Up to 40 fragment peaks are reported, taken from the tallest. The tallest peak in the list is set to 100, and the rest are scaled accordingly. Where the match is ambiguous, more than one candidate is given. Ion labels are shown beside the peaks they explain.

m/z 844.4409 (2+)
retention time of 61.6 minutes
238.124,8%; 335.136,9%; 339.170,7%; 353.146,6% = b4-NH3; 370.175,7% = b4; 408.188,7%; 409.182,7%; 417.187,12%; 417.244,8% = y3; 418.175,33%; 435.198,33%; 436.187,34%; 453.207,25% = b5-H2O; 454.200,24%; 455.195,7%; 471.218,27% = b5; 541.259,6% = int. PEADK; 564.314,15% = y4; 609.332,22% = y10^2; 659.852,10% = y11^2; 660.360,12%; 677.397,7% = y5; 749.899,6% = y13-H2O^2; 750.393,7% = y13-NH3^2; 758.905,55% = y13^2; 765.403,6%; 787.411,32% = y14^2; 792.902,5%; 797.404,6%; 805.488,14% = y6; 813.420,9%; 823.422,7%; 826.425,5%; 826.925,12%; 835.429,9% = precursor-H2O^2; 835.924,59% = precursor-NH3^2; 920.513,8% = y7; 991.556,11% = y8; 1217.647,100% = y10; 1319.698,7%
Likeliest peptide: NGPTTPEADKIFLER
ID confidence: 99%
Monoisotopic mass: 1686.8577 Da; Backbone bonds with an ion: 10 of 14; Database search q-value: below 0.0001; Precursor neutral mass: 1686.867 Da; Termini: one end was not made by the enzyme; Residues the ladder does not order: P3-T4, P6-E7, L13-R15

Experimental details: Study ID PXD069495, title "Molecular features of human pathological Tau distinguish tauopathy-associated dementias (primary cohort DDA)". Organism of origin: Homo sapiens. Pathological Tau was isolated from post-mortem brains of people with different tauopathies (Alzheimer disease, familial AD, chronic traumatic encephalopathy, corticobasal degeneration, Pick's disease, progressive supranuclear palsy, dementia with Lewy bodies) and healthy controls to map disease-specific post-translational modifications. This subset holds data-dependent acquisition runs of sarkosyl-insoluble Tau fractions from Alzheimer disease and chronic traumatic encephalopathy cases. Sample details: material: cerebral cortex; clinical group: chronic traumatic encephalopathy; extract: sarkosyl-insoluble fraction. enzyme=trypsin. Data acquired on timsTOF Pro.